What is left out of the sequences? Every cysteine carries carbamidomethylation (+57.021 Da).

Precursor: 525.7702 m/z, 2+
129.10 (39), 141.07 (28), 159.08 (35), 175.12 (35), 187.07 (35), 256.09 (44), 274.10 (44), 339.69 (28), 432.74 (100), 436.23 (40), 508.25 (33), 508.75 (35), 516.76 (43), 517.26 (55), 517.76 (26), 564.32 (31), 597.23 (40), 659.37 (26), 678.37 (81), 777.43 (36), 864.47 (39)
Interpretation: GESVNKFNR (confident, 99%)
Modified residues: none
Molecular formula: C44H71N15O15
Calculated monoisotopic mass: 1049.5254 Da
Precursor error: +0.4 ppm
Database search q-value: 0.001
Order taken from the database: G1-E2, F7-N8
Labelled peaks: 159.08 a2 | 175.12 y1 | 187.07 b2 | 256.09 b3-H2O | 274.10 b3 | 339.69 y5^2+ | 432.74 y7^2+ | 436.23 y3 | 516.76 prec-H2O^2+ | 517.26 prec-H2O^2+ 13C | 564.32 y4 | 678.37 y5 | 777.43 y6 | 864.47 y7

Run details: Enzyme: trypsin. Spectra from Orbitrap Astral.